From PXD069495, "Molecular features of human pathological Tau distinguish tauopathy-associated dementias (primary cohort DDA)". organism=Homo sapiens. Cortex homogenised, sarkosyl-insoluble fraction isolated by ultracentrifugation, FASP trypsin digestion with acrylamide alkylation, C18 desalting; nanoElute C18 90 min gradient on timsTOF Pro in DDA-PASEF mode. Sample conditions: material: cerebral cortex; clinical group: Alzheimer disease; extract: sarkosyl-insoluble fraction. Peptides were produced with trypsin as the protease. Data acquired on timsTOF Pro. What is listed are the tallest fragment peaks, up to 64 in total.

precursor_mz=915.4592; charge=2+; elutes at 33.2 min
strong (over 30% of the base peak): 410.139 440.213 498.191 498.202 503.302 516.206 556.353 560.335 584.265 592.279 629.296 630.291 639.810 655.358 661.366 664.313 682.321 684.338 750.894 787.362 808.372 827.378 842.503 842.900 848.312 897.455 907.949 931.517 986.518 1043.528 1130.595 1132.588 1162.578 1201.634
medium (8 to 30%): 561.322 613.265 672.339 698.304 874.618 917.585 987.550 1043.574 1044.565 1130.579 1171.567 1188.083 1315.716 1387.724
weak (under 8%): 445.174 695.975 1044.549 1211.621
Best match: SGQGDALASGPVETGPMKK
Probability: 99%
Could also be: n/a
Modifications: none
Calculated monoisotopic mass: 1828.8989 Da
Error: +2.7 ppm
Protein: Serine/threonine-protein kinase mTOR (MTOR, P42345)
Taxon: Homo sapiens
Observed mass: 1828.904 Da
Order not shown by the fragments: S1-G4, P11-E13, P16-K19
Interpreted peaks: b5 = 445.17; b6-H2O = 498.19; y4 = 503.30; b6 = 516.21; y5 = 560.34; b7 = 629.30; y6 = 661.37; b8-H2O = 682.32; y15^2+ = 750.89; b9 = 787.36; y9 = 986.52; y10 = 1043.57; y11 = 1130.60; y12 = 1201.63